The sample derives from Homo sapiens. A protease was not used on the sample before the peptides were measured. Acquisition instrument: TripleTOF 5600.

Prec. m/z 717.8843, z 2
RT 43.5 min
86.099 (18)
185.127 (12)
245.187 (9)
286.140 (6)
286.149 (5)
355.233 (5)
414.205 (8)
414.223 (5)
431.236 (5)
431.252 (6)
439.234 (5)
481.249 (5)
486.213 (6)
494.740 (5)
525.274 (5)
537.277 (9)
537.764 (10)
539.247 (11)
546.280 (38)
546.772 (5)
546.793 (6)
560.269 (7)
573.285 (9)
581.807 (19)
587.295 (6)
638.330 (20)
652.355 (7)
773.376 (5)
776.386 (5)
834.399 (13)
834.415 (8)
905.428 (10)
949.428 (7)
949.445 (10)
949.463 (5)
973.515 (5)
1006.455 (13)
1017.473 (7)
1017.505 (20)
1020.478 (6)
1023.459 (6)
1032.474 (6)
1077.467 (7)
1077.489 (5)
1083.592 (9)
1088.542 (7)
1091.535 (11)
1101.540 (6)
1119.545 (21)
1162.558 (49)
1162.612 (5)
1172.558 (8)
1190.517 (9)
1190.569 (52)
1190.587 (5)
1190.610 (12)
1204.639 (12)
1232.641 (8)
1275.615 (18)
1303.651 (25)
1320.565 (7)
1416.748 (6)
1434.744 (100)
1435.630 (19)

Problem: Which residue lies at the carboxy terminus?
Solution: The residue is leucine or isoleucine (L/I).

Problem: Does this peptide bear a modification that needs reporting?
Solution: No reportable modification.

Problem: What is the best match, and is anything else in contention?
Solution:
1. REQKYEDGIALL: near certain

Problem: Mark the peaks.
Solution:
86.099	Imm-L/I
245.187	y2
286.149	b2
414.205	b3
525.274	b4-17
560.269	b9(2+)
834.415	b6
949.445	b7
1006.455	b8
1101.540	b9-18
1119.545	b9
1172.558	b10-18
1190.587	b10
1303.651	b11

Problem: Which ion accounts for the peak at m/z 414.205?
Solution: Peak at m/z 414.205, assigned b3: the first 3 residues (REQ), charge 1+.

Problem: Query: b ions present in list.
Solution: b2, b3, b6, b7, b8, b9, b10 and b11.